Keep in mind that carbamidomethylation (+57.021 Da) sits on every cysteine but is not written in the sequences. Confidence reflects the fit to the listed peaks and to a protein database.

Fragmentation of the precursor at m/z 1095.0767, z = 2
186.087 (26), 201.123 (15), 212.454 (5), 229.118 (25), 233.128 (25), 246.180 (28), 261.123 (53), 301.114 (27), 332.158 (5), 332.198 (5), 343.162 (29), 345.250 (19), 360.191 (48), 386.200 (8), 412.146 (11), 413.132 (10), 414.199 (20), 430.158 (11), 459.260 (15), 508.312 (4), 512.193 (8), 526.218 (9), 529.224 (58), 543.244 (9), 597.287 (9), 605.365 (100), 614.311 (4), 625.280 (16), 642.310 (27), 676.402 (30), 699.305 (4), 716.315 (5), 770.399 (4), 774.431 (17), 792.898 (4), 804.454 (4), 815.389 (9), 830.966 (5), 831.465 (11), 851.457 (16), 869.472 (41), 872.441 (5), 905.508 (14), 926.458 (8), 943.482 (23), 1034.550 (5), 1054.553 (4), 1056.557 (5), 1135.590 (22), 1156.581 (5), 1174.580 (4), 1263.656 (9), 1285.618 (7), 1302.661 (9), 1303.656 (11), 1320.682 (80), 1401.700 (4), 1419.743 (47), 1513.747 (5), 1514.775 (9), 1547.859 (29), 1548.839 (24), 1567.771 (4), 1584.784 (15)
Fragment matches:
246.180 → y2 +VK
345.250 → y3 +V
508.312 → y4 +Y
605.365 → y5 +P
676.402 → y6 +A
804.454 → y7 +Q
905.508 → y8 +T
1034.550 → y9 +E
1135.590 → y10 +T
1263.656 → y11 +Q
1320.682 → y12 +G
1419.743 → y13 +V
774.431 → y14²⁺ +K
830.966 → y15²⁺ +I
229.118 → b2 +VE
343.162 → b3 +N
414.199 → b4 +A
529.224 → b5 +D
642.310 → b6 +I
770.399 → b7 +K
869.472 → b8 +V
1054.553 → b10 +GQ
1513.747 → b14
1584.784 → b15 +A
792.898 → b15²⁺
1302.661 → y12-H2O
1303.656 → y12-NH3
512.193 → b5-NH3
625.280 → b6-NH3
851.457 → b8-H2O
1567.771 → b15-NH3
201.123 → a2
386.200 → a4
614.311 → a6
186.087 → internal NA
233.128 → internal PY-CO
261.123 → internal PY
301.114 → internal NAD
332.158 → internal APY
360.191 → internal PYV
430.158 → internal ENAD
459.260 → internal PYVV
First choice: VENADIKVGQTETQAPYVVK, confident
Chemical formula: C96H157N25O33
Theoretical neutral mass: 2188.1376 Da
Intensity explained: 81%
Bond coverage: 17 of 19
Order not fixed by the main ion series: V1-E2, V19-K20

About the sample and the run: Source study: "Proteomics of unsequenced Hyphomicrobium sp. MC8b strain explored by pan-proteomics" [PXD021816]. The sample was sourced from Hyphomicrobium sp. MC8b. The sample: strain: MC8b; material: cells; medium: mineral minimal medium; time: exponential phase; genome: PRJEB40967. The digestion used trypsin. The measurements were made on Q Exactive HF.